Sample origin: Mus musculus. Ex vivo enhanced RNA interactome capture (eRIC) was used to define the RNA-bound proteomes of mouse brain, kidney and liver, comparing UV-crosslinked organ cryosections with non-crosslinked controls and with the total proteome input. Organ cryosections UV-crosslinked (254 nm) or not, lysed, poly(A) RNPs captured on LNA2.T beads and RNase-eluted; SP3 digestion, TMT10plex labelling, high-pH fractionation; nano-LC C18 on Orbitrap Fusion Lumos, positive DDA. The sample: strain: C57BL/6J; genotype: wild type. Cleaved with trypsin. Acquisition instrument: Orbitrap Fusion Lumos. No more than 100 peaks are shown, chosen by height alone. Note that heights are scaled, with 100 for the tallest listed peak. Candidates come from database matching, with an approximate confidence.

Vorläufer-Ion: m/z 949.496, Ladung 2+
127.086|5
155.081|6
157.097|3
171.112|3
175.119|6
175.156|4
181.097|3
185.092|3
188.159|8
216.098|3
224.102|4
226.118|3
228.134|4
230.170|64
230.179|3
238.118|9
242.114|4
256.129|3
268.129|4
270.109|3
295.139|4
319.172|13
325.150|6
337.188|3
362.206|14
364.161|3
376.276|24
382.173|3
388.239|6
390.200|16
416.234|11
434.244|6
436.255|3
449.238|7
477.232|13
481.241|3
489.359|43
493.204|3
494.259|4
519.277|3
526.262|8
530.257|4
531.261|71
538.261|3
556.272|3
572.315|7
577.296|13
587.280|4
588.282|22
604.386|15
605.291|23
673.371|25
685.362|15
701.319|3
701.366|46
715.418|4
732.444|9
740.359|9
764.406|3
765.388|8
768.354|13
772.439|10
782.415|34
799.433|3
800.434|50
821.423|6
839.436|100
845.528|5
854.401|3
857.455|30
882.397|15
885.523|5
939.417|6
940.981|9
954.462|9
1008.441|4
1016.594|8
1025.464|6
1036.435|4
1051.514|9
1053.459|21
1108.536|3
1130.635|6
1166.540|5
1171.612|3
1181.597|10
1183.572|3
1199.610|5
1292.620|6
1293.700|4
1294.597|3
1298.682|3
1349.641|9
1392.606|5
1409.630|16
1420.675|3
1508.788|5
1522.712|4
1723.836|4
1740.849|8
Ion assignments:
m/z 376.276: y1
m/z 489.359: y2
m/z 604.386: y3
m/z 732.444: y4
m/z 845.528: y5
m/z 1016.594: y7
m/z 1130.635: y8
m/z 1293.700: y9
m/z 1508.788: y11
m/z 390.200: b1
m/z 477.232: b2
m/z 605.291: b3
m/z 768.354: b4
m/z 882.397: b5
m/z 939.417: b6
m/z 1053.459: b7
m/z 1166.540: b8
m/z 1294.597: b9
m/z 1409.630: b10
m/z 1522.712: b11
m/z 715.418: y4-NH3
m/z 587.280: b3-H2O
m/z 1036.435: b7-NH3
m/z 1392.606: b10-NH3
m/z 362.206: a1
m/z 449.238: a2
m/z 577.296: a3
m/z 740.359: a4
m/z 854.401: a5
m/z 1025.464: a7
m/z 940.981: prec-NH3++
m/z 493.204: internal SQYN
m/z 230.170: intact tag
Top candidate: [TMT6plex]-C[Carbamidomethyl]SQYNGNLQDLK[TMT6plex]
Posterior probability: 99%
Lower-ranked matches: -
Modifications: a TMT 6/10/11-plex tag on the N-terminus, carbamidomethylation on C1 and a TMT 6/10/11-plex tag on K12
Elemental formula: C75[13C]8H134N20[15N]2O26S
Theoretical neutral mass: 1896.9769 Da
Explained intensity: 37%
From protein: Cold shock domain-containing protein E1 (Csde1, Q91W50)
Species: Mus musculus
Specificity: one end was not made by the enzyme
Order not shown by the fragments: none